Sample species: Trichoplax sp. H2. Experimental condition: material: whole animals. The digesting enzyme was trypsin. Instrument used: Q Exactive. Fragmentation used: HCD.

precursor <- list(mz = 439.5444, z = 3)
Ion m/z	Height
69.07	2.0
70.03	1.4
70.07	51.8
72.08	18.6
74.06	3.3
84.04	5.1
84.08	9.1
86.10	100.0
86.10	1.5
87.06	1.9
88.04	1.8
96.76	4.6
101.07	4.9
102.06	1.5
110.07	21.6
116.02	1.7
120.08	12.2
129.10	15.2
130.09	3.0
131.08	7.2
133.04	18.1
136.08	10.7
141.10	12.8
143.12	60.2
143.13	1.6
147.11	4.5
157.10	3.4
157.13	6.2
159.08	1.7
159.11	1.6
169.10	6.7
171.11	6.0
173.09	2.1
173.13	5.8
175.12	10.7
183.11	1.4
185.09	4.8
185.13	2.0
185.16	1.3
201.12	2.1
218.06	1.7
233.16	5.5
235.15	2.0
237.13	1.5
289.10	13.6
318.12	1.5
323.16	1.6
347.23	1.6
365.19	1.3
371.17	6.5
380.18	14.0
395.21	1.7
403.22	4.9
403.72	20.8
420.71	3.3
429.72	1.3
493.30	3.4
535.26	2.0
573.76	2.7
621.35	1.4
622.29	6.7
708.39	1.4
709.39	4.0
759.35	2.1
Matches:
1. GLC[Carbamidomethyl]GAVHSSIC[Carbamidomethyl]R 99%
Formula: C52H89N19O17S2
Precursor error: -0.9 ppm
Intensity explained: 56%
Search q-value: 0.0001
Order not fixed by the main ion series: G1-L2, C3-A5, S9-C11
Assigned peaks: [(86.10, "imm. L/I"), (143.12, "a2"), (110.07, "imm. H"), (72.08, "imm. V"), (133.04, "imm. C(cam)"), (380.18, "y6^2"), (289.10, "internal C[Carbamidomethyl]GA"), (175.12, "y1"), (622.29, "y5"), (371.17, "y6-H2O^2"), (171.11, "b2"), (173.13, "internal SI-CO"), (420.71, "y7-H2O^2"), (573.76, "y10^2"), (201.12, "internal SI"), (759.35, "y6"), (535.26, "y4"), (218.06, "internal C[Carbamidomethyl]G"), (237.13, "internal VH"), (318.12, "y2-NH3"), (183.11, "internal SI-H2O"), (365.19, "internal GAVH"), (429.72, "y7^2")]